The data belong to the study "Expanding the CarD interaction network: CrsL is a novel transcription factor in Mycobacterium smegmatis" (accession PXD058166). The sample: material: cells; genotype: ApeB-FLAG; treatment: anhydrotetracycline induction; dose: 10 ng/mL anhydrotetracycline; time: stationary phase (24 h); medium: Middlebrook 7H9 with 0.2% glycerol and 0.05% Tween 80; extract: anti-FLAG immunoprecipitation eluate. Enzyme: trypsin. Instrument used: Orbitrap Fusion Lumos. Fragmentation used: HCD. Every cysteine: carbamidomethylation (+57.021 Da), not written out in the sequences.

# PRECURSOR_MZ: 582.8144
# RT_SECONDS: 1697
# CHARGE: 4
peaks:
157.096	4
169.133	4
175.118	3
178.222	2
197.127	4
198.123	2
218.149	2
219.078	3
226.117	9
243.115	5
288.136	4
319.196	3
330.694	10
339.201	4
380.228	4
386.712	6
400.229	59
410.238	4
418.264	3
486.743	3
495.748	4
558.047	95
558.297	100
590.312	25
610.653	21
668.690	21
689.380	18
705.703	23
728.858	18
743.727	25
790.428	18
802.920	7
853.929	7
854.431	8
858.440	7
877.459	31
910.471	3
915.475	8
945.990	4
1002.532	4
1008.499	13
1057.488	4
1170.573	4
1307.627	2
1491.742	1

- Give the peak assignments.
  y1 (175.118); y3 (400.229); y13++ (728.858); y15++ (853.929); y16++ (910.471); y17++ (945.990); y18++ (1002.532); y18+++ (668.690); y20+++ (743.727); y20++++ (558.047); b2 (197.127); b7++ (380.228); a2 (169.133); int PQL (339.201); int PQLA (410.238); y20++++ isotope (558.297); y15++ isotope (854.431)

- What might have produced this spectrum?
    VPQLAIHLSDDRKGVSPDPQR, probability 99%